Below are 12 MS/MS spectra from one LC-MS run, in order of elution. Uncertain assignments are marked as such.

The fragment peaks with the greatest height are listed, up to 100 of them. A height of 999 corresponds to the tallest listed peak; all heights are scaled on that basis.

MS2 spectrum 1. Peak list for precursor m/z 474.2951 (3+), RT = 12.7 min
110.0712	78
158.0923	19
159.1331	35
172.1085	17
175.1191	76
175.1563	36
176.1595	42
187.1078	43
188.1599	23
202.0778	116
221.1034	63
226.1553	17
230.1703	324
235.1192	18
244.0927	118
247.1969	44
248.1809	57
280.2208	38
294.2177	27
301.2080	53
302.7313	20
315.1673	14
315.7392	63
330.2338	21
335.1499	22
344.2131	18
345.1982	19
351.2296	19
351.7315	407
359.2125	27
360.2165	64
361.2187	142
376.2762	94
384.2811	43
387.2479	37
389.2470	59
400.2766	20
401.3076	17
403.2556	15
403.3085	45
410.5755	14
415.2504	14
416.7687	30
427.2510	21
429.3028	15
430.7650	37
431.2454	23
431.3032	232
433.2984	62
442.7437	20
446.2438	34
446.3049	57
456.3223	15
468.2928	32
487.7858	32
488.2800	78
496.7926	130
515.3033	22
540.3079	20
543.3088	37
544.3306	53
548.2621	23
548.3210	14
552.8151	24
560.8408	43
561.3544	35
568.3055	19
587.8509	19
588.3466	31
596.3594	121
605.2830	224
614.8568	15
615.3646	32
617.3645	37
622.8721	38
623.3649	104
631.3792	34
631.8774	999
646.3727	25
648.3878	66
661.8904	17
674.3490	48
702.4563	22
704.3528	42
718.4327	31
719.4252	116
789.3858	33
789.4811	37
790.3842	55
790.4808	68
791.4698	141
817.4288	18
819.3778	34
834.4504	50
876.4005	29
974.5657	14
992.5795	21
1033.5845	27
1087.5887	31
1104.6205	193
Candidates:
1. [TMT6plex]-DK[TMT6plex]TGNAK[TMT6plex] - unlikely, 30%
2. another sequence or form - likely, 70%
Peak assignments:
m/z 230.17: whole tag
m/z 345.20: b1
m/z 351.73: b2^2
m/z 360.22: y5^2
m/z 376.28: y1
m/z 429.30: y2-H2O
m/z 430.77: b4^2
m/z 468.29: precursor-H2O^3
m/z 487.79: b5^2
m/z 544.33: y3-NH3
m/z 561.35: y3
m/z 702.46: b2
m/z 719.43: y5
m/z 974.57: b5

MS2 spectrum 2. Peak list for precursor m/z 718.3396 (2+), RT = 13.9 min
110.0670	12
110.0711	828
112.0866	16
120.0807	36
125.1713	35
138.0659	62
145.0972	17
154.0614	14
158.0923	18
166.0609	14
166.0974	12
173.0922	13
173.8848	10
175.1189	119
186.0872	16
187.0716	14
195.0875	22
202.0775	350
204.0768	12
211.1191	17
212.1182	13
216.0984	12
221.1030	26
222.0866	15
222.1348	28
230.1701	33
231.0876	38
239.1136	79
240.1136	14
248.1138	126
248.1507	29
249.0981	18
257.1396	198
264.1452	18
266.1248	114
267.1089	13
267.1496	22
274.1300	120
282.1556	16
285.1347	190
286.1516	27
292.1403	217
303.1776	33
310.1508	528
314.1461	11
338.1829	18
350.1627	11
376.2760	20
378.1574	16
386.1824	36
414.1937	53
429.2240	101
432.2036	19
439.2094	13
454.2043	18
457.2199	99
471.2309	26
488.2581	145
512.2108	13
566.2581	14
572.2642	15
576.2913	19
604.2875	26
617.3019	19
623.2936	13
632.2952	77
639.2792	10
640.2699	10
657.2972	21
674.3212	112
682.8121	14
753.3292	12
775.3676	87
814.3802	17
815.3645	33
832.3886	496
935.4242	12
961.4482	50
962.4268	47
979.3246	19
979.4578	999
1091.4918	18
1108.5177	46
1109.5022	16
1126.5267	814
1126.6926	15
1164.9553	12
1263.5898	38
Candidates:
1. ATHFFGTGEGQGAR - confident, 99%
Modifications: none
Peak assignments:
m/z 110.07: imm(H)
m/z 112.09: imm(R-NH3)
m/z 120.08: imm(F)
m/z 145.10: a2
m/z 158.09: y1-NH3
m/z 173.09: b2
m/z 175.12: y1
m/z 186.09: internal GQ
m/z 187.07: internal GE
m/z 211.12: internal TH-CO
m/z 216.10: internal GTG
m/z 221.10: internal TH-H2O
m/z 239.11: internal TH
m/z 257.14: internal HF-CO
m/z 282.16: a3
m/z 285.13: internal HF
m/z 286.15: y3-NH3
m/z 292.14: b3-H2O
m/z 303.18: y3
m/z 310.15: b3
m/z 314.15: internal GQGA
m/z 386.18: internal THF
m/z 429.22: a4
m/z 432.20: internal HFF
m/z 439.21: b4-H2O
m/z 457.22: b4
m/z 471.23: y5-NH3
m/z 488.26: y5
m/z 576.29: a5
m/z 604.29: b5
m/z 617.30: y6
m/z 623.29: y12-H2O^2
m/z 632.30: y12^2
m/z 657.30: y7-NH3
m/z 674.32: y7
m/z 775.37: y8
m/z 814.38: y9-H2O
m/z 815.36: y9-NH3
m/z 832.39: y9
m/z 961.45: y10-H2O
m/z 962.43: y10-NH3
m/z 979.46: y10
m/z 1108.52: y11-H2O
m/z 1109.50: y11-NH3
m/z 1126.53: y11
m/z 1263.59: y12

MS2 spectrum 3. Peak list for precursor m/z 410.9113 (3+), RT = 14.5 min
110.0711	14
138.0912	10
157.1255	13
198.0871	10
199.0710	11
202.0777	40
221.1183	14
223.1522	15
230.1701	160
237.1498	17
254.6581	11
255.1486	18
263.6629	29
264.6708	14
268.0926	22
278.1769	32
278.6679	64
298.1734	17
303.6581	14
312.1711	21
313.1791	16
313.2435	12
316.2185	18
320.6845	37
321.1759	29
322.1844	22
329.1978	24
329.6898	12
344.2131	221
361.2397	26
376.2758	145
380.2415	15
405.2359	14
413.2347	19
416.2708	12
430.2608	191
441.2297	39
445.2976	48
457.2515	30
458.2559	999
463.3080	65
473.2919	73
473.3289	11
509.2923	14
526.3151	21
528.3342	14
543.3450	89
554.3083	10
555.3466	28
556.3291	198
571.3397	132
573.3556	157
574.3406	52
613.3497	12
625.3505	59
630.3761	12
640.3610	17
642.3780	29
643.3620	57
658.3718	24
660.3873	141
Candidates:
1. [TMT6plex]-NNLSQS[Dehydrated]K[TMT6plex] - likely, 75%
2. [TMT6plex]-NNLS[Dehydrated]QSK[TMT6plex] - unlikely, 5%
3. another sequence or form - unlikely, 20%
Protein: Large ribosomal subunit protein bL21 (rplU, A0A411DPG2)
Peak assignments (first sequence):
m/z 198.09: internal QS[Dehydrated]
m/z 223.15: y2^2
m/z 230.17: whole tag
m/z 278.18: y3-H2O^2
m/z 278.67: y3-NH3^2
m/z 316.22: a1
m/z 322.18: y4-NH3^2
m/z 344.21: b1
m/z 376.28: y1
m/z 405.24: precursor-NH3^3
m/z 430.26: a2
m/z 441.23: b2-NH3
m/z 445.30: y2
m/z 458.26: b2
m/z 543.35: a3
m/z 554.31: b3-NH3
m/z 555.35: y3-H2O
m/z 556.33: y3-NH3
m/z 571.34: b3
m/z 573.36: y3
m/z 630.38: a4
m/z 640.36: b4-H2O
m/z 642.38: y4-H2O
m/z 643.36: y4-NH3
m/z 658.37: b4
m/z 660.39: y4

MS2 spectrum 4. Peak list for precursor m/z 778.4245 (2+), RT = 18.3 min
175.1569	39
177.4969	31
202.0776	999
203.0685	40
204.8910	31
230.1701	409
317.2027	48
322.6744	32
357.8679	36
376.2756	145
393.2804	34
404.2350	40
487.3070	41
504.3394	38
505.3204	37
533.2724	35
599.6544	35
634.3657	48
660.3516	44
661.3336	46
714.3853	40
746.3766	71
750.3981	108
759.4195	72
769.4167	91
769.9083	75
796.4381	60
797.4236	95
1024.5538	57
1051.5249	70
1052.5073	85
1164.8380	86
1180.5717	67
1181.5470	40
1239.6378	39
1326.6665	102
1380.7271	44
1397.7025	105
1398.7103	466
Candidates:
1. [TMT6plex]-SSQGAVYEQ[Deamidated]K[TMT6plex] - confident, 98%
Modifications: a TMT 6/10/11-plex tag on the N-terminus, deamidation on Q9 and a TMT 6/10/11-plex tag on K10
Peak assignments:
m/z 230.17: whole tag
m/z 317.20: b1
m/z 376.28: y1
m/z 404.24: b2
m/z 487.31: y2-H2O
m/z 505.32: y2
m/z 634.37: y3
m/z 660.35: b5
m/z 759.42: b6
m/z 769.42: precursor-H2O^2
m/z 769.91: precursor-NH3^2
m/z 797.42: y4
m/z 1024.55: y7
m/z 1051.52: b8
m/z 1180.57: b9
m/z 1239.64: y9

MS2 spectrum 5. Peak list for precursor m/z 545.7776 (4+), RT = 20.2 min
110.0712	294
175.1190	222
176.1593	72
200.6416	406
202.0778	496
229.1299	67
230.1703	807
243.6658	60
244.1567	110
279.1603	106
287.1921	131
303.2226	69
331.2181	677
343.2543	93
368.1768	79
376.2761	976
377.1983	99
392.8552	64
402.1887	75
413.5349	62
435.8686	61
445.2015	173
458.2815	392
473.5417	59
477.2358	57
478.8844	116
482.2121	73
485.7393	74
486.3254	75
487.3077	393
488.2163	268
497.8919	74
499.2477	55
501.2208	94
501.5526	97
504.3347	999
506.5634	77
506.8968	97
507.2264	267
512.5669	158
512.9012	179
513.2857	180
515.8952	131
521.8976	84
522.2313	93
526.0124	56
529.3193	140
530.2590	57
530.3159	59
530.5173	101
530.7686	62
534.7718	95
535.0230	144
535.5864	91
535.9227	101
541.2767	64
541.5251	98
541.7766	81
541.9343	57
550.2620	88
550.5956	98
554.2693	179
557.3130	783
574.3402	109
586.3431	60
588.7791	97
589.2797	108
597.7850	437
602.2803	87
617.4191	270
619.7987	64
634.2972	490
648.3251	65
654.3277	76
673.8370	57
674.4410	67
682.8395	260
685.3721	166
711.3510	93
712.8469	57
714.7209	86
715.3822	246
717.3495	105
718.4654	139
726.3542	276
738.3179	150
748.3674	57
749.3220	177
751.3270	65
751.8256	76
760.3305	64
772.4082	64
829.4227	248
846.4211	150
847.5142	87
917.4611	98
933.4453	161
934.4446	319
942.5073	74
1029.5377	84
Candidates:
1. [TMT6plex]-TPEQSGISHEETLQK[TMT6plex] and a calcium ion in place of two protons (+37.947 Da), position not fixed by the fragments - probable, 90%
Protein: Deoxyribose-phosphate aldolase (deoC, A0A411DKG5)
Peak assignments:
m/z 110.07: imm(H)
m/z 230.17: whole tag
m/z 244.16: y2-NH3^2
m/z 303.22: a1
m/z 331.22: b1
m/z 376.28: y1
m/z 413.53: y8^3
m/z 486.33: y2-H2O
m/z 487.31: y2-NH3
m/z 499.25: y11^3
m/z 504.33: y2
m/z 529.32: a3
m/z 541.28: precursor-H2O^4
m/z 541.53: precursor-NH3^4
m/z 541.78: precursor-NH3^4 isotope
m/z 541.93: y12^3
m/z 557.31: b3
m/z 617.42: y3
m/z 619.80: y8^2
m/z 648.33: b10^2
m/z 685.37: b4
m/z 718.47: y4
m/z 748.37: y11^2
m/z 772.41: b5
m/z 829.42: b6
m/z 942.51: b7
m/z 1029.54: b8

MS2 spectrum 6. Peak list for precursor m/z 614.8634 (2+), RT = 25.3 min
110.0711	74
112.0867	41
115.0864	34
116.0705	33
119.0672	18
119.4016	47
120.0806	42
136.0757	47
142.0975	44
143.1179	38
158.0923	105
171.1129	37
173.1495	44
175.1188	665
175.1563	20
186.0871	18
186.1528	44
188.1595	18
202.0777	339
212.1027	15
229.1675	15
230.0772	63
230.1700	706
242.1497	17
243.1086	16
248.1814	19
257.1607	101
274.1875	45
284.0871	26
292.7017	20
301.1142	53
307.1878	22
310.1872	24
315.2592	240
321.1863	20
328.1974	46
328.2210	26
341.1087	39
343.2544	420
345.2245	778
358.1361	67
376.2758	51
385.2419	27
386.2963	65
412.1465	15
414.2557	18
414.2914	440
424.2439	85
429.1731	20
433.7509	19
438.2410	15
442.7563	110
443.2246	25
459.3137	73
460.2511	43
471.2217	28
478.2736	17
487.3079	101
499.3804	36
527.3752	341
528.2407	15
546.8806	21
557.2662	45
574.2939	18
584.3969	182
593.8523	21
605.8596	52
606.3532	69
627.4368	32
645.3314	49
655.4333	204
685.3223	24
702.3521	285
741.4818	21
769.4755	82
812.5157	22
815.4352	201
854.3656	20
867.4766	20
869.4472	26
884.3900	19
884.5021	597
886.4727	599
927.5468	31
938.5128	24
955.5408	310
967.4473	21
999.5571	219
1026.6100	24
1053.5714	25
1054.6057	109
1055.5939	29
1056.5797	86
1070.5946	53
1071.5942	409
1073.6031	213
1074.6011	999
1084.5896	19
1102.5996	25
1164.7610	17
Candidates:
1. [TMT6plex]-LAIGANDAVR - confident, 99%
Modifications: a TMT 6/10/11-plex tag on the N-terminus
Specificity: one end was not made by the enzyme
Peak assignments:
m/z 112.09: imm(R-NH3)
m/z 143.12: internal IG-CO
m/z 158.09: y1-NH3
m/z 171.11: internal IG
m/z 175.12: y1
m/z 186.09: internal AN
m/z 230.08: internal ND
m/z 230.17: whole tag
m/z 242.15: internal AIG
m/z 243.11: internal GAN
m/z 257.16: y2-NH3
m/z 274.19: y2
m/z 301.11: internal AND
m/z 315.26: a1
m/z 328.20: y3-NH3
m/z 343.25: b1
m/z 345.22: y3
m/z 358.14: internal GAND
m/z 386.30: a2
m/z 414.29: b2
m/z 443.22: y4-NH3
m/z 460.25: y4
m/z 499.38: a3
m/z 527.38: b3
m/z 557.27: y5-NH3
m/z 574.29: y5
m/z 584.40: b4
m/z 605.86: precursor-H2O^2
m/z 606.35: precursor-NH3^2
m/z 627.44: a5
m/z 645.33: y6
m/z 655.43: b5
m/z 685.32: y7-NH3
m/z 702.35: y7
m/z 741.48: a6
m/z 769.48: b6
m/z 815.44: y8
m/z 867.48: b7-NH3
m/z 869.45: y9-NH3
m/z 884.50: b7
m/z 886.47: y9
m/z 927.55: a8
m/z 938.51: b8-NH3
m/z 955.54: b8
m/z 1026.61: a9
m/z 1054.61: b9

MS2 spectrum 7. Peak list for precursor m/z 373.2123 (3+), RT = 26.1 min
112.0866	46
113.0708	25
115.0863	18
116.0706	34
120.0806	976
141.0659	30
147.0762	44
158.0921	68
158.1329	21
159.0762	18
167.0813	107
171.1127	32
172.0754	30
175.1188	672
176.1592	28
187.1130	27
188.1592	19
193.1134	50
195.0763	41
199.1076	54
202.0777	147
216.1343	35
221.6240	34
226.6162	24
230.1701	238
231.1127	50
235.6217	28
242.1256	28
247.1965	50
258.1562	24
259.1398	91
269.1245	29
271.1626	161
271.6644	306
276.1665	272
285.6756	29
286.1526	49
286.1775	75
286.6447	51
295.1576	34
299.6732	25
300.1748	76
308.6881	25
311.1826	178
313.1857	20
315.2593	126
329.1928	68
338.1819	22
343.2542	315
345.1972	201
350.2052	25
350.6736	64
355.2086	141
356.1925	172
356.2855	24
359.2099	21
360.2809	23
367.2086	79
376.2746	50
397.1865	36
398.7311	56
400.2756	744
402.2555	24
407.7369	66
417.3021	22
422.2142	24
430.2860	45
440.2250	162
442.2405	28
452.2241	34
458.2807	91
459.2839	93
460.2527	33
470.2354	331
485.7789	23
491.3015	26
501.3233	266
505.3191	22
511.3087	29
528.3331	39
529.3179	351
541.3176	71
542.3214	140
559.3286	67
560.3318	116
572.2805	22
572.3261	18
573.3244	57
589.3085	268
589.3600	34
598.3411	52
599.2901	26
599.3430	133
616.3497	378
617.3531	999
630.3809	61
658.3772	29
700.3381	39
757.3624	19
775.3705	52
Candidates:
1. [TMT6plex]-LGEFS[Dehydrated]PTR - likely, 70%
2. another sequence or form - unlikely, 30%
Peak assignments:
m/z 112.09: imm(R-NH3)
m/z 120.08: imm(F)
m/z 158.09: y1-NH3
m/z 167.08: internal S[Dehydrated]P
m/z 171.11: internal PT-CO
m/z 175.12: y1
m/z 187.11: y3^2
m/z 199.11: internal PT
m/z 221.62: y4^2
m/z 230.17: whole tag
m/z 258.16: y2-H2O
m/z 259.14: y2-NH3
m/z 276.17: y2
m/z 286.15: y5-H2O^2
m/z 286.64: y5-NH3^2
m/z 295.16: y5^2
m/z 315.26: a1
m/z 343.25: b1
m/z 350.67: y6-H2O^2
m/z 355.21: y3-H2O
m/z 356.19: y3-NH3
m/z 367.21: precursor-H2O^3
m/z 400.28: b2
m/z 442.24: y4
m/z 501.32: a3
m/z 511.31: b3-H2O
m/z 529.32: b3
m/z 572.28: y5-NH3
m/z 589.31: y5
m/z 658.38: b4-H2O
m/z 700.34: y6-H2O
m/z 757.36: y7-H2O
m/z 775.37: y7

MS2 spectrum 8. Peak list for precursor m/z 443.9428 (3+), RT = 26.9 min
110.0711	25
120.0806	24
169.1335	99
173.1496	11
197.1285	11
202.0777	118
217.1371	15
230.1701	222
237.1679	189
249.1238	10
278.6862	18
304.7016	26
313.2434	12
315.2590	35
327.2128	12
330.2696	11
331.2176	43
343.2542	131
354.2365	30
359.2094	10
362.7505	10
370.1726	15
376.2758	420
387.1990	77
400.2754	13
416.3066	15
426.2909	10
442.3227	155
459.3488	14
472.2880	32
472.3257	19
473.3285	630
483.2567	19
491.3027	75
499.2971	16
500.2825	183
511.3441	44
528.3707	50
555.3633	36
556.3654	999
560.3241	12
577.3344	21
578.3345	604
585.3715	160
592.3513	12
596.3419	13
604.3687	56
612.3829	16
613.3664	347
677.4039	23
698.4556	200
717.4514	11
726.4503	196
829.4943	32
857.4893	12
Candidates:
1. RTEIIIMPK[TMT6plex] - confident, 99%
Modifications: a TMT 6/10/11-plex tag on K9
Peak assignments:
m/z 230.17: whole tag
m/z 237.17: y2^2
m/z 370.17: b3-NH3
m/z 376.28: y1
m/z 387.20: b3
m/z 472.29: a4
m/z 473.33: y2
m/z 483.26: b4-NH3
m/z 500.28: b4
m/z 585.37: a5
m/z 596.34: b5-NH3
m/z 604.37: y3
m/z 613.37: b5
m/z 698.46: a6
m/z 717.45: y4
m/z 726.45: b6
m/z 829.49: a7
m/z 857.49: b7

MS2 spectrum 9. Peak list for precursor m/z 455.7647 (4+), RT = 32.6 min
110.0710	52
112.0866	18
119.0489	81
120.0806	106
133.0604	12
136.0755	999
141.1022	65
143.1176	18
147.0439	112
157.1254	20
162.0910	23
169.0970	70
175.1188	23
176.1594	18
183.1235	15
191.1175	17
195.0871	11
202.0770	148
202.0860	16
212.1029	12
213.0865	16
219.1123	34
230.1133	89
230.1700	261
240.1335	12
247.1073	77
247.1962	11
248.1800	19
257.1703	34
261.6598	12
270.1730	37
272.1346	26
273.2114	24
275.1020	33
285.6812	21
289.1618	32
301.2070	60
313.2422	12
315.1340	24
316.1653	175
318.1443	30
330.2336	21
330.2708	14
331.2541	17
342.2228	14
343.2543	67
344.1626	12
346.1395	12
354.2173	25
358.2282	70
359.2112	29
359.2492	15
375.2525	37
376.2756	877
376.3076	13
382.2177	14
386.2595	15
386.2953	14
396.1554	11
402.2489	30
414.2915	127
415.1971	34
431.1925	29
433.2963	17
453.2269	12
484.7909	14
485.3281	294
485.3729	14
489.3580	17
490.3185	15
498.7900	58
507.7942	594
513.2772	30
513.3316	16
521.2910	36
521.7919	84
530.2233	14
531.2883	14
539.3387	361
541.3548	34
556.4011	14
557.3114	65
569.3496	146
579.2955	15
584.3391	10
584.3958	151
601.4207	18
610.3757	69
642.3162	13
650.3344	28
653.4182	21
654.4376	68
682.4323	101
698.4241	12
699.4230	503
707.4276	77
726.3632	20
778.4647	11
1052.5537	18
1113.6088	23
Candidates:
1. [TMT6plex]-AIAVDPT[Dehydrated]YAPAYK[TMT6plex] - probable, 90%
Modifications: a TMT 6/10/11-plex tag on the N-terminus, dehydration on T7 and a TMT 6/10/11-plex tag on K13
Protein: Tetratricopeptide repeat protein (EU348_01945, A0A411DI06)
Peak assignments:
m/z 136.08: imm(Y)
m/z 141.10: internal AP-CO
m/z 169.10: internal AP
m/z 213.09: internal DP
m/z 219.11: internal T[Dehydrated]Y-CO
m/z 230.17: whole tag
m/z 240.13: internal APA
m/z 247.11: internal T[Dehydrated]Y
m/z 261.66: y2-NH3^2
m/z 270.17: y2^2
m/z 273.21: a1
m/z 301.21: b1
m/z 318.14: internal T[Dehydrated]YA
m/z 344.16: internal PT[Dehydrated]Y
m/z 354.22: y4^2
m/z 359.25: y1-NH3
m/z 376.28: y1
m/z 386.30: a2
m/z 414.29: b2
m/z 415.20: internal PT[Dehydrated]YA
m/z 485.33: b3
m/z 539.34: y2
m/z 556.40: a4
m/z 584.40: b4
m/z 610.38: y3
m/z 699.42: b5
m/z 707.43: y4
m/z 778.46: y5
m/z 1113.61: b9

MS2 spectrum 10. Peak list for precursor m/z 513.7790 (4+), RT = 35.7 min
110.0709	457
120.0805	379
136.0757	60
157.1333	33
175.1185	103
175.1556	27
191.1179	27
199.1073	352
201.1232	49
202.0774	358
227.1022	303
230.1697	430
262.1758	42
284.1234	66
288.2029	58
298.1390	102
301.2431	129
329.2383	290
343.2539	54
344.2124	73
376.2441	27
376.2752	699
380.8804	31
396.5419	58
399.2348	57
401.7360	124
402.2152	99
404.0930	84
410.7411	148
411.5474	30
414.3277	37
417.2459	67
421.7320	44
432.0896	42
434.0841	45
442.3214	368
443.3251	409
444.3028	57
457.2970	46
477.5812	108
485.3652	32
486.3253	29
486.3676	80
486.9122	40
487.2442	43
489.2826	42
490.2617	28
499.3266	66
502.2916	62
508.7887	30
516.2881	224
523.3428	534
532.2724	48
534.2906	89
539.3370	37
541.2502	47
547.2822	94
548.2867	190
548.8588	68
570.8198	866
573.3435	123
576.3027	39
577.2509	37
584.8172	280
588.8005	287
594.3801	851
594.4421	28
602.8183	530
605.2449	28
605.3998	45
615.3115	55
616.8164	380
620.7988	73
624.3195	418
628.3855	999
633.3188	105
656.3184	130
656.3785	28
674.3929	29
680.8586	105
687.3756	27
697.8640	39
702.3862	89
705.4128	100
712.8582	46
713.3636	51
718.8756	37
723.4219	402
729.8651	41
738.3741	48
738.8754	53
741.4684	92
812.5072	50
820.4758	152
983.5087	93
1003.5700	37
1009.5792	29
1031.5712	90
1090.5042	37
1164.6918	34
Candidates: unknown

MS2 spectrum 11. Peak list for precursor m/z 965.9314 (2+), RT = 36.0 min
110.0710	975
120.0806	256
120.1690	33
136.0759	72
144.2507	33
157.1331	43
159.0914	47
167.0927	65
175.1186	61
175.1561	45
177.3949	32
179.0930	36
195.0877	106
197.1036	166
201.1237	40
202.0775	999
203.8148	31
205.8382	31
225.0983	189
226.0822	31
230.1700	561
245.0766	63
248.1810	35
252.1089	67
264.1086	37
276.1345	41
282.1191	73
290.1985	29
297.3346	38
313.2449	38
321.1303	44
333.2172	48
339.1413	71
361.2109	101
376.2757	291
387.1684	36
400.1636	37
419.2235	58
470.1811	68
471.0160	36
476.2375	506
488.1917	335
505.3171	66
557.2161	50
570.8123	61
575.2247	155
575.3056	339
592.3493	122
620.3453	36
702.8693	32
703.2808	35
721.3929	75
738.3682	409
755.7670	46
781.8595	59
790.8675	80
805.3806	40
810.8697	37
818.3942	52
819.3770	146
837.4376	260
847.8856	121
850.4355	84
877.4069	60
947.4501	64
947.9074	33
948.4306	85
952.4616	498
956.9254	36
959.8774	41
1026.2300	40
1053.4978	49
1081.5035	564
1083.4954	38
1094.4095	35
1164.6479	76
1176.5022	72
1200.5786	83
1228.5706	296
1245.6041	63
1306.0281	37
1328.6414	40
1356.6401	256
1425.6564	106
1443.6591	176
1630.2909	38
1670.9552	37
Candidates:
1. [TMT6plex]-MDVYVDEFQSHGGSM - confident, 99%
Modifications: a TMT 6/10/11-plex tag on the N-terminus
Specificity: one end was not made by the enzyme
Peak assignments:
m/z 110.07: imm(H)
m/z 120.08: imm(F)
m/z 136.08: imm(Y)
m/z 167.09: internal HG-CO
m/z 195.09: internal HG
m/z 197.10: internal SH-CO
m/z 225.10: internal SH
m/z 230.17: whole tag
m/z 245.08: internal DE
m/z 252.11: internal HGG
m/z 264.11: internal SHG-H2O
m/z 276.13: internal FQ
m/z 282.12: internal SHG
m/z 333.22: a1
m/z 339.14: internal SHGG
m/z 361.21: b1
m/z 470.18: y5-H2O
m/z 476.24: b2
m/z 488.19: y5
m/z 557.22: y6-H2O
m/z 575.22: y6
m/z 575.31: b3
m/z 703.28: y7
m/z 738.37: b4
m/z 781.86: b11-H2O^2
m/z 790.87: b11^2
m/z 810.87: b12-NH3^2
m/z 819.38: b12^2
m/z 837.44: b5
m/z 847.89: b13^2
m/z 952.46: b6
m/z 956.93: precursor-H2O^2
m/z 1081.50: b7
m/z 1094.41: y10
m/z 1200.58: a8
m/z 1228.57: b8
m/z 1328.64: a9
m/z 1356.64: b9
m/z 1425.66: b10-H2O
m/z 1443.66: b10

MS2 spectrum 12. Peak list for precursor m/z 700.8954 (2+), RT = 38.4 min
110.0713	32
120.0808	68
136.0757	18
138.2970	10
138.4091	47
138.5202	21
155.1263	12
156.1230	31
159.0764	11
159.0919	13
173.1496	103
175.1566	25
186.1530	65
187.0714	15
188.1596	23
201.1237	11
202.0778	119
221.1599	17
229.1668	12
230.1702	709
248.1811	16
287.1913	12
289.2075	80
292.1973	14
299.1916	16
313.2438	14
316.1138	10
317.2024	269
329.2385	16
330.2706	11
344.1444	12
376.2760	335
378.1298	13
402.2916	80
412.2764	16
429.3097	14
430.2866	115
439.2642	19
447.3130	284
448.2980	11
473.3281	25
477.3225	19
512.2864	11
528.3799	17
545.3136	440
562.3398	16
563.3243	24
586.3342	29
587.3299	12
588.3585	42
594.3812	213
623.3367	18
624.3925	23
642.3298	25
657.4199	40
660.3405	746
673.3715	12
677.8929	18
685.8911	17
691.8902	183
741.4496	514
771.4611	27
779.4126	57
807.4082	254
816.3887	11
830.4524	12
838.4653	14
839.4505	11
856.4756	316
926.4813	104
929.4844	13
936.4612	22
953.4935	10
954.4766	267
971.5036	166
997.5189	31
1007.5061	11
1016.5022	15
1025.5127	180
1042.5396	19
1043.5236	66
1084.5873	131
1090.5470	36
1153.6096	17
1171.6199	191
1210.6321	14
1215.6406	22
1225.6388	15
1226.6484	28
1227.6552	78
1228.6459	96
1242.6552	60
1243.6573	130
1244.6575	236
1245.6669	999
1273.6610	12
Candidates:
1. [TMT6plex]-SLDDFFAK[TMT6plex] - confident, 99%
Modifications: a TMT 6/10/11-plex tag on the N-terminus and a TMT 6/10/11-plex tag on K8
Specificity: one end was not made by the enzyme
Peak assignments:
m/z 120.08: imm(F)
m/z 230.17: whole tag
m/z 289.21: a1
m/z 317.20: b1
m/z 344.14: internal LDD
m/z 376.28: y1
m/z 378.13: internal DDF
m/z 402.29: a2
m/z 412.28: b2-H2O
m/z 430.29: b2
m/z 447.31: y2
m/z 545.31: b3
m/z 594.38: y3
m/z 642.33: b4-H2O
m/z 660.34: b4
m/z 691.89: precursor-H2O^2
m/z 741.45: y4
m/z 779.41: a5
m/z 807.41: b5
m/z 838.47: y5-H2O
m/z 839.45: y5-NH3
m/z 856.48: y5
m/z 926.48: a6
m/z 936.46: b6-H2O
m/z 953.49: y6-H2O
m/z 954.48: b6
m/z 971.50: y6
m/z 997.52: a7
m/z 1007.51: b7-H2O
m/z 1025.51: b7
m/z 1084.59: y7

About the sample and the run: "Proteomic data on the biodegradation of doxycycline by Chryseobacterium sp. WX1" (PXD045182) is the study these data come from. The sample material stems from Chryseobacterium sp. P567. Conditions of this sample: strain: WX1; material: cells; time: 24 h; medium: doxycycline degradation medium. Enzymatic digestion was performed using trypsin. MS2 spectra: HCD, acquired on Orbitrap Exploris 480.